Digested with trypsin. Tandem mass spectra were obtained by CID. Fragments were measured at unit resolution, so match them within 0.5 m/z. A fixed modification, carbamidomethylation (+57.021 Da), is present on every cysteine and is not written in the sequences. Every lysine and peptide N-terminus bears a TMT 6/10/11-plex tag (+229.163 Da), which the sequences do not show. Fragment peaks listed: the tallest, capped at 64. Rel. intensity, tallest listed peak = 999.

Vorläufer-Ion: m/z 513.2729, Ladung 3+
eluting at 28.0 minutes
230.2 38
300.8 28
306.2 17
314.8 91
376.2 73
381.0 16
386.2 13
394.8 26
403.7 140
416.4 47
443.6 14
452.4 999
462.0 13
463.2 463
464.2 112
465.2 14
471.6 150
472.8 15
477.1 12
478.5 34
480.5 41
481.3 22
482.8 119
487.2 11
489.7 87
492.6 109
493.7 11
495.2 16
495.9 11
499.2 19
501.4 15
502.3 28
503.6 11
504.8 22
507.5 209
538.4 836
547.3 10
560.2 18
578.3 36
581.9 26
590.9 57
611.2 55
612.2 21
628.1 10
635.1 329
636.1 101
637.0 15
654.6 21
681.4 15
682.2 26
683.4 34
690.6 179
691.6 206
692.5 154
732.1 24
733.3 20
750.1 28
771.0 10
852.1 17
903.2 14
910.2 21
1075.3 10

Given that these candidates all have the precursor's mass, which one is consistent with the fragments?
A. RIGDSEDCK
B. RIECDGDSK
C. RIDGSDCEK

Option B.

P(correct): 99%
Peak annotations: b_5++ (452.4), b_7++ (538.4), y_2+ (463.2), y_4+ (635.1), parent-H2O+++ (507.5), b_6-H2O++ (471.6), y_2+ iso1 (464.2), y_4+ iso1 (636.1), b_3++ (314.8), y_1+ (376.2), b_6++ (480.5), y_3+ (578.3), b_4++ (394.8), b_8++ (581.9), y_6+ (910.2)